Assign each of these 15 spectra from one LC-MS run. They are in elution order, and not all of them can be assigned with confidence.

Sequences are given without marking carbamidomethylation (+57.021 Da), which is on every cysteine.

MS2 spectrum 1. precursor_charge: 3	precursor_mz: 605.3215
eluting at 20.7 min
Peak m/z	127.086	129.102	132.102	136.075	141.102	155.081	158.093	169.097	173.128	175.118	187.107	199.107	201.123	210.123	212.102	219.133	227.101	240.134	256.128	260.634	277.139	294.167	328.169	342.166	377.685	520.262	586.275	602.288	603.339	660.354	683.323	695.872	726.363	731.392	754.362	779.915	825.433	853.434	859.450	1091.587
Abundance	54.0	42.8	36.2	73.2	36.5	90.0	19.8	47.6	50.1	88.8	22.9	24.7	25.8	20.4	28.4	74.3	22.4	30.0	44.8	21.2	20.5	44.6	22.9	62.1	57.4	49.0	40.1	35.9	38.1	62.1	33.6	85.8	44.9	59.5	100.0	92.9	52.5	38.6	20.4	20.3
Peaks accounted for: {"779.915": "y16++", "155.081": "b2+", "175.118": "y1+", "695.872": "y14++", "660.354": "y13++", "731.392": "y15++", "127.086": "a2+", "256.128": "b3+", "586.275": "y5+", "240.134": "PAA internal", "212.102": "GGP internal", "158.093": "y1-NH3+"}
Interpretation: PGTPAAGGPGPVIRPCPGR, 0.90
Monoisotopic mass: 1812.9417 Da; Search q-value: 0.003; From protein: Alpha-2-HS-glycoprotein (AHSG, A0A6I9I3Q7); Protein positions: 336-354; Specificity: one end was not made by the enzyme; Order not shown by the fragments: P1-G2, G7-R14, P15-G18

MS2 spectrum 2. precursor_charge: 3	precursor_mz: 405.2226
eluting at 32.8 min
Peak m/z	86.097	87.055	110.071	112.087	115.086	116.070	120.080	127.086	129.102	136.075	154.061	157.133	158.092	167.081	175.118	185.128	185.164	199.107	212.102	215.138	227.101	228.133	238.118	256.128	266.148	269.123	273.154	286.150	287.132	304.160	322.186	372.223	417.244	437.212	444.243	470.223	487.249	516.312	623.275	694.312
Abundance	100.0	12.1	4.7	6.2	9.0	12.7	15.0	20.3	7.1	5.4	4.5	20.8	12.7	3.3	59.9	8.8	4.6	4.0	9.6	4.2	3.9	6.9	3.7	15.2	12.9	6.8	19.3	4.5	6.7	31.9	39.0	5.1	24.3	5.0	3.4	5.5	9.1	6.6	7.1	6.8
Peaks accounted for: {"86.097": "imm. L/I", "175.118": "y1+", "304.160": "y2+", "417.244": "y3+", "273.154": "b2+", "256.128": "b2-NH3+", "158.092": "y1-NH3+", "87.055": "imm. N", "212.102": "PN internal", "487.249": "b4+", "287.132": "y2-NH3+", "516.312": "y4+", "112.087": "imm. R-NH3", "470.223": "b4-NH3+", "372.223": "b3+", "286.150": "y2-H2O+"}
Interpretation: TK[+43.0058]VDPNVIER, 0.80; alternatively [+43.0058]-TKVDPNVIER, 0.10
Too few site-determining ions to place the modification firmly.
From protein: Hemopexin (HPX, A0A6I9I7Y0); Protein positions: 38-47

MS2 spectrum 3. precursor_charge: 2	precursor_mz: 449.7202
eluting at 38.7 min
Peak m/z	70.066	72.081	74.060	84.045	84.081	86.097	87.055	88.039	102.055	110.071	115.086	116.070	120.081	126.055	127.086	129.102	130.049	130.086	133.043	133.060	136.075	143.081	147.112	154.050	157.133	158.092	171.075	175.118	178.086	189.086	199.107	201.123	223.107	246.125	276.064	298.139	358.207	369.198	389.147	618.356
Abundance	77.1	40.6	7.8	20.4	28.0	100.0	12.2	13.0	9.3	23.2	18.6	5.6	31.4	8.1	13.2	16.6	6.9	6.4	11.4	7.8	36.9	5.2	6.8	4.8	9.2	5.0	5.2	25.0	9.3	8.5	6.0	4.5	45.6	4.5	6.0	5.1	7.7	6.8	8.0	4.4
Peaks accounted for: no assignments
Interpretation: not identified

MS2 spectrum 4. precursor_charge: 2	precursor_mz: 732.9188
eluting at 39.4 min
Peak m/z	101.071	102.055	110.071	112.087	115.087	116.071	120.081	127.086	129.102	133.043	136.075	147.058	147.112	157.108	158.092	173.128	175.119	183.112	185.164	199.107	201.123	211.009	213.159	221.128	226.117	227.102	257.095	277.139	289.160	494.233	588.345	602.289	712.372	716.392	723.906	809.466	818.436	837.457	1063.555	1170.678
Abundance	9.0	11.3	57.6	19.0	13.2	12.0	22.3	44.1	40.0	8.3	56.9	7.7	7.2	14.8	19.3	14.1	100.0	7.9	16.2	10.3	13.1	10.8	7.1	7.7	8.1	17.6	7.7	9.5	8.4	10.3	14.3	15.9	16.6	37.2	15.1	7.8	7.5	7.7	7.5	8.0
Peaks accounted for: {"175.119": "y1+", "110.071": "imm. H", "158.092": "y1-NH3+", "112.087": "imm. R-NH3", "723.906": "precursor-NH3++", "157.108": "y1-H2O+", "102.055": "imm. E", "277.139": "b2-NH3+", "1170.678": "y10+", "809.466": "a7+", "837.457": "b7+", "1063.555": "b9+"}
Interpretation: RHTELSIPELLR picked at isotope +1, 0.80

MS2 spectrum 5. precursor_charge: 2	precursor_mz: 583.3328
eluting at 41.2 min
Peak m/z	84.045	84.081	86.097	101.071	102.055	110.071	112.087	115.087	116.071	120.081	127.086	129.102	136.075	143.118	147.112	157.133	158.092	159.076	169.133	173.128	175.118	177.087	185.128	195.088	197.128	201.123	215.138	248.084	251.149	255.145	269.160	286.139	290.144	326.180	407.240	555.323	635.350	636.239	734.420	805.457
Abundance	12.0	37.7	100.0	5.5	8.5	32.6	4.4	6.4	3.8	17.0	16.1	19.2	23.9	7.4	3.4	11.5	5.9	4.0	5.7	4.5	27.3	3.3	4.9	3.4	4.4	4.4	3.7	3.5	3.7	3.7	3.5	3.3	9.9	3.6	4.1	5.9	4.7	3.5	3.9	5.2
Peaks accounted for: {"86.097": "imm. L/I", "110.071": "imm. H", "84.045": "imm. E-H2O", "102.055": "imm. E", "805.457": "b8+", "635.350": "b6+", "407.240": "b4+", "159.076": "y2-H2O+", "734.420": "b7+", "177.087": "y2+"}
Interpretation: VVHAVEVALAAS, 0.80

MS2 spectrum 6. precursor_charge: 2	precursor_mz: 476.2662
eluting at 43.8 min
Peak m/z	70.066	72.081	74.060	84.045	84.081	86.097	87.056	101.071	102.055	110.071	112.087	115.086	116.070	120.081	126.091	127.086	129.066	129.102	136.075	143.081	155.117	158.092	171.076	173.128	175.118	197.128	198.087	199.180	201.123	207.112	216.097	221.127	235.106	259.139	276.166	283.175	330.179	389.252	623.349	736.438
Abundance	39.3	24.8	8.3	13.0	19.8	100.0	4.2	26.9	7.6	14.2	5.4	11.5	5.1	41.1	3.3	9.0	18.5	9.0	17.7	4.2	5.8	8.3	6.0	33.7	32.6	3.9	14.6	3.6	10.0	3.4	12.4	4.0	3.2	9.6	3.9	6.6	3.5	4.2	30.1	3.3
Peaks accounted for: {"86.097": "imm. L/I", "120.081": "imm. F", "173.128": "SL-CO internal", "175.118": "y1+", "623.349": "y5+", "101.071": "a2+", "129.066": "b2+", "198.087": "b3-H2O+", "216.097": "b3+", "201.123": "SL internal", "259.139": "y2-NH3+", "74.060": "imm. T", "158.092": "y1-NH3+", "112.087": "imm. R-NH3", "389.252": "y3+", "276.166": "y2+", "207.112": "FS-CO internal", "736.438": "y6+", "235.106": "FS internal"}
Interpretation: GASLFSLTR, 0.99
Monoisotopic mass: 950.5185 Da; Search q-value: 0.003; From protein: Plasminogen (PLG, A0ABM5DNG9); Protein positions: 52-60; Specificity: one end was not made by the enzyme; Order not shown by the fragments: G1-A2, F5-S6

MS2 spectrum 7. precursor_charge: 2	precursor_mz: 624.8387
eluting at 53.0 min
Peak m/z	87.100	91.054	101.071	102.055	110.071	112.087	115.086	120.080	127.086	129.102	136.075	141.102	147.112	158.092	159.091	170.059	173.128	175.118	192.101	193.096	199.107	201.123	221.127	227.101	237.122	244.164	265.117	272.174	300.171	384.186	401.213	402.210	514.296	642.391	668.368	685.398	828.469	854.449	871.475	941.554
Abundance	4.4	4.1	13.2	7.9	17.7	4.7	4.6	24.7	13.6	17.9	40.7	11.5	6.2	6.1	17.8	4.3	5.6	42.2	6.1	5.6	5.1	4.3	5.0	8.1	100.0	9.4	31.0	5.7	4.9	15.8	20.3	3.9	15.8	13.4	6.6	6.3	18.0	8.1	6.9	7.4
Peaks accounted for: {"237.122": "a2+", "175.118": "y1+", "136.075": "imm. Y", "265.117": "b2+", "401.213": "y3+", "159.091": "imm. W", "384.186": "y3-NH3+", "514.296": "y4+", "227.101": "PE internal", "854.449": "y6-NH3+", "102.055": "imm. E", "871.475": "y6+", "668.368": "y5-NH3+", "685.398": "y5+", "158.092": "y1-NH3+", "272.174": "IW-CO internal", "199.107": "PE-CO internal", "300.171": "IW internal", "112.087": "imm. R-NH3"}
Interpretation: TYIWK[+43.0058]IPER, 0.80; alternatively [+43.0058]-TYIWKIPER, 0.05
Too few site-determining ions to place the modification firmly.
From protein: Ceruloplasmin (CP, A0A6J0AHM4); Protein positions: 853-861

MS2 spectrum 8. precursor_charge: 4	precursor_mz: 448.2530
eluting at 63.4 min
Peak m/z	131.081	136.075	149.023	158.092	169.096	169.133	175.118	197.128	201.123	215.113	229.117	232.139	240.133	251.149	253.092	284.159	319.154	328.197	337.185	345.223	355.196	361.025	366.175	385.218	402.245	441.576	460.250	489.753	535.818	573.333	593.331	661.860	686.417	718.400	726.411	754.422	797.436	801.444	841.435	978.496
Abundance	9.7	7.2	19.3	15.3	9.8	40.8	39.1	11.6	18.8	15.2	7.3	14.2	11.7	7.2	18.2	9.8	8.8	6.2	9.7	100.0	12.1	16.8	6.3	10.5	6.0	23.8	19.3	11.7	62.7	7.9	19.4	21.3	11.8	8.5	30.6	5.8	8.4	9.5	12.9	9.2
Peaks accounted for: {"345.223": "y3+", "535.818": "y9++", "169.133": "a2+", "175.118": "y1+", "441.576": "y11+++", "661.860": "y11++", "593.331": "y10++", "460.250": "y4+", "201.123": "DI-CO internal", "253.092": "HD internal", "158.092": "y1-NH3+", "215.113": "y2-NH3+", "232.139": "y2+", "355.196": "b4+", "686.417": "y6+", "197.128": "b2+", "385.218": "DIR internal", "284.159": "b3+", "337.185": "b4-H2O+", "801.444": "y7+", "718.400": "y12++", "797.436": "y14++", "573.333": "y5+", "229.117": "DI internal", "251.149": "IH internal", "366.175": "IHD internal", "328.197": "y3-NH3+"}
Interpretation: PVSAIHDIRDLLDIGR, 0.99
Monoisotopic mass: 1788.9846 Da; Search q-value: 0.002; From protein: Complement factor B (CFB, A0A6I9ILQ5); Protein positions: 398-413; Specificity: one end was not made by the enzyme; Order not shown by the fragments: P1-V2, I8-R9

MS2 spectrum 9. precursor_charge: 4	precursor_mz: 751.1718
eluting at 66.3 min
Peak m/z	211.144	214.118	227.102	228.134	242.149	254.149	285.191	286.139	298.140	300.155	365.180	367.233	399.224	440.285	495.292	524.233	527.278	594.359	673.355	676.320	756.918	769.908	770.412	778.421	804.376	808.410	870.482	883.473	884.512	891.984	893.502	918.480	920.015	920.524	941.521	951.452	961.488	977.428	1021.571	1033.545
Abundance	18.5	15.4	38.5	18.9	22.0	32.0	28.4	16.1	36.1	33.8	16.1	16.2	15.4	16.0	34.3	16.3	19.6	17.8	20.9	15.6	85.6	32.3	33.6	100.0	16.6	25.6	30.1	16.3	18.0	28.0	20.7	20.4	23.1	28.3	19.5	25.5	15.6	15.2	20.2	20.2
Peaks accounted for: {"778.421": "y13++", "495.292": "PGVLQ internal", "300.155": "b3+", "770.412": "y13-NH3++ isotope", "769.908": "y13-NH3++", "254.149": "PGV internal", "891.984": "y15++", "673.355": "y11++", "893.502": "b9+", "1021.571": "b10+", "527.278": "b5+", "941.521": "y16++", "594.359": "PGVLQV internal", "883.473": "y15-NH3++", "367.233": "PGVL internal", "286.139": "GEV internal", "440.285": "VLQV internal", "961.488": "y8+", "399.224": "b4+"}
Interpretation: IGEVQPGVLQVVNLPIVERPVCK[+43.0058]ASTR, 0.30

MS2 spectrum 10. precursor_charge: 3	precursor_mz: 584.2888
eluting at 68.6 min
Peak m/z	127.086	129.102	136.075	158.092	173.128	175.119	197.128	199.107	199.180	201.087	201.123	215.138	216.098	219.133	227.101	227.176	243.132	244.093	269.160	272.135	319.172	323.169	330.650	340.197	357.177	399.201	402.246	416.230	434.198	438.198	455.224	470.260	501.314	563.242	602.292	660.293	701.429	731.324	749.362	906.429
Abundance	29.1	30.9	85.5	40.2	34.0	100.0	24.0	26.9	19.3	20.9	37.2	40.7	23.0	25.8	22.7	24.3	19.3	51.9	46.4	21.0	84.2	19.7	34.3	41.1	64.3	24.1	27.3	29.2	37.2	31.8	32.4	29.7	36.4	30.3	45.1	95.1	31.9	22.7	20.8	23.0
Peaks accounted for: {"175.119": "y1+", "660.293": "y6+", "319.172": "y3+", "357.177": "b3+", "244.093": "b2+", "215.138": "EL-CO internal", "158.092": "y1-NH3+", "434.198": "y4+", "330.650": "y6++", "563.242": "y5+", "470.260": "b4+", "199.107": "PE-CO internal", "227.176": "LL internal", "216.098": "a2+", "731.324": "y7+", "227.101": "PE internal", "243.132": "EL internal", "199.180": "LL-CO internal"}
Interpretation: NELLLFESAAPEDSGR picked at isotope +3, 0.99
Monoisotopic mass: 1746.8424 Da; From protein: Basement membrane-specific heparan sulfate proteoglycan core protein isoform X1 (HSPG2, A0ABM5EDP3); Protein positions: 3370-3385; Order not shown by the fragments: N1-E2, L5-A9, S14-G15

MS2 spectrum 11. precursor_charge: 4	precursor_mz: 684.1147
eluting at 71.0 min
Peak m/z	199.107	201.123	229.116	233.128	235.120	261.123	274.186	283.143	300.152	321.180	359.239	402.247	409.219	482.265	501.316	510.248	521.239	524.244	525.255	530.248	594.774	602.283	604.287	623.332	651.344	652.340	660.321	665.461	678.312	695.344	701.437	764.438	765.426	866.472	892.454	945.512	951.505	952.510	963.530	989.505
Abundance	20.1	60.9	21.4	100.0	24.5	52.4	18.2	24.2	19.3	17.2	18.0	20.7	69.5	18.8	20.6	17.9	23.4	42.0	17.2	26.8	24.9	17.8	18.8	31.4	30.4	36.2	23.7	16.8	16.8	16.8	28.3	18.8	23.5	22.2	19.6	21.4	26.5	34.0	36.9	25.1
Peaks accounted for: no assignments
Interpretation: unidentified

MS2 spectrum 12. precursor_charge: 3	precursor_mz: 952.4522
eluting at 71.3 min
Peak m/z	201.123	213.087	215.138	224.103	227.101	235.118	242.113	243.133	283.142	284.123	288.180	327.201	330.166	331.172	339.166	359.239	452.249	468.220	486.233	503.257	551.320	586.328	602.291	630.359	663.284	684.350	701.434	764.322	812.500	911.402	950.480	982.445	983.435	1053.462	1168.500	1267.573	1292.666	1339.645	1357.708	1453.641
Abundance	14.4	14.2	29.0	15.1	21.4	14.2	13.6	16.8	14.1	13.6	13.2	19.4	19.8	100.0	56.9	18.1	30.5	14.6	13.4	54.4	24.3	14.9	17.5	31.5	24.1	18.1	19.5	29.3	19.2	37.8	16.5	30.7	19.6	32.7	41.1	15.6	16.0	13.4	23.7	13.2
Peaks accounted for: {"331.172": "y3-H2O+", "503.257": "y5+", "1168.500": "y11+", "911.402": "y8+", "1053.462": "y10+", "982.445": "y9+", "764.322": "y7+", "215.138": "a2+", "663.284": "y6+", "330.166": "TLD internal", "243.133": "b2+", "1267.573": "y12+", "224.103": "GSP-H2O internal", "242.113": "GSP internal", "486.233": "y5-NH3+", "1453.641": "y14+"}
Interpretation: LEK[+43.0058]EFGSPSGITLDAVDAAFTCPGSSR, 0.40

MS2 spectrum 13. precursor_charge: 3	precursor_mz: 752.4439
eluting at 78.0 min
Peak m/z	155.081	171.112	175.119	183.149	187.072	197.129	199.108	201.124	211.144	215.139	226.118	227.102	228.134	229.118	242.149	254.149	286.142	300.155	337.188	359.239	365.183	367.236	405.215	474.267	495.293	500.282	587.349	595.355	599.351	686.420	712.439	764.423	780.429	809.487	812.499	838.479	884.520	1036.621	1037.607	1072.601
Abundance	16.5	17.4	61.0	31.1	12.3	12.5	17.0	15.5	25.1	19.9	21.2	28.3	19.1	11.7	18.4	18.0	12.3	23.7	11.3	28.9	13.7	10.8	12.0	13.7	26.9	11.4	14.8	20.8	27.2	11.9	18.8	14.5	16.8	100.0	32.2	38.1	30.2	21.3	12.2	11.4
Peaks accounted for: {"809.487": "y7+", "599.351": "y5+", "495.293": "PGVLQ internal", "300.155": "b3+", "1036.621": "y9+", "595.355": "PIVER internal", "215.139": "y2+", "712.439": "y6+", "254.149": "PGV internal", "171.112": "b2+", "780.429": "b8+", "197.129": "y2-H2O+", "286.142": "GEV internal", "500.282": "y4+", "367.236": "PGVL internal"}
Interpretation: IGEVQPGVLQVVNLPIVERPV, 0.90
Monoisotopic mass: 2254.3049 Da; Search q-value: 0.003; From protein: Prothrombin (F2, A0A6I9IHW6); Protein positions: 516-536; Specificity: one end was not made by the enzyme; Order not shown by the fragments: I1-G2, V4-V8, L9-V12, N13-L14, E18-R19, P20-V21

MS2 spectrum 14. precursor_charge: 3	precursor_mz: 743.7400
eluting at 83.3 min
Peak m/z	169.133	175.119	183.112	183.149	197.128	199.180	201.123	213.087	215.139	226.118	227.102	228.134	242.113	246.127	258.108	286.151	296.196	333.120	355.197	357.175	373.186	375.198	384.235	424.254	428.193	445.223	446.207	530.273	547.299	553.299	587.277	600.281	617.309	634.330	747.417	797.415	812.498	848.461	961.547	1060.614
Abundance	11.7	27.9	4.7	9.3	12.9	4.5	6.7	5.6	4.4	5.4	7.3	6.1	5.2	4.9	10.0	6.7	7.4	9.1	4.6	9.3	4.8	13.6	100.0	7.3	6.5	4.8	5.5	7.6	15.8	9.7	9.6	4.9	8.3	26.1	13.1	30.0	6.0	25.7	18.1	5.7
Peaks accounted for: {"175.119": "y1+", "634.330": "y5+", "848.461": "y7+", "961.547": "y8+", "547.299": "y4+", "747.417": "y6+", "553.299": "PVVQE internal", "357.175": "VQE internal", "333.120": "b3+", "617.309": "b5+", "530.273": "y4-NH3+", "296.196": "PVV internal", "424.254": "PVVQ internal", "286.151": "y2-NH3+", "428.193": "b4-H2O+", "1060.614": "y9+", "446.207": "b4+", "600.281": "b5-NH3+", "373.186": "PFQ internal", "445.223": "CLK[+43.0058] internal"}
Interpretation: TACLK[+43.0058]PVVQEVLTLSPFQR, 0.90
Monoisotopic mass: 2228.1987 Da; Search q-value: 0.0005; From protein: Complement component C6 (C6, A0A6J0AMY2); Protein positions: 702-720; Order not shown by the fragments: T1-C3, P6-E10, P16-Q18

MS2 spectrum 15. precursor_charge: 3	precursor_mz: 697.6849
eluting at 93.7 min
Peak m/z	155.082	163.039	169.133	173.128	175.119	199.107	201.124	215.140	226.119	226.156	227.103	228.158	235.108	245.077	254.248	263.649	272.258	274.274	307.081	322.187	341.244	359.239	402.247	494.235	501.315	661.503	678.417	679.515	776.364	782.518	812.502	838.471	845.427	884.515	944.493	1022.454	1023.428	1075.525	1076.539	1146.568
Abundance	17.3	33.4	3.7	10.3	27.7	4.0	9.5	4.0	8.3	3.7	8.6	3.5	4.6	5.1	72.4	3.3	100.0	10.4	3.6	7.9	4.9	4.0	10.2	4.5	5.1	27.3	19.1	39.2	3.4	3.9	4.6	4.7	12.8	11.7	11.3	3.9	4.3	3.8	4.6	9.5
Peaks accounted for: {"175.119": "y1+", "155.082": "b2+", "845.427": "y7+", "944.493": "y8+", "226.119": "y3++", "322.187": "y2+", "226.156": "a3+"}
Interpretation: GPVEDFVSLAMVGSHLEFR picked at isotope +1, 0.90
Monoisotopic mass: 2089.0303 Da; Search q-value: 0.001; From protein: Basement membrane-specific heparan sulfate proteoglycan core protein isoform X1 (HSPG2, A0ABM5EDP3); Protein positions: 3997-4015; Order not shown by the fragments: G1-P2, V3-M11, G13-L16

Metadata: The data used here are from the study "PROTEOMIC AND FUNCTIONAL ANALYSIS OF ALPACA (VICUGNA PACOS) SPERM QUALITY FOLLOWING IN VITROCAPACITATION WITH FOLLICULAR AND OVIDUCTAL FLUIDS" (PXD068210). The sample was obtained from Vicugna pacos. The study asks how follicular fluid and oviductal fluid from the peri-ovulatory female tract shape alpaca sperm capacitation. Pooled sperm were incubated in Fert-TALP alone or with 20% follicular or oviductal fluid, and sperm function and proteomes were compared. The fluids themselves were also profiled. The runs here are duplicate injections of pooled follicular fluid. Experimental condition: material: follicular fluid; time: preovulatory (7-9 mm follicles). Digested with trypsin. The measurements used Q Exactive as the mass spectrometer and HCD for fragmentation.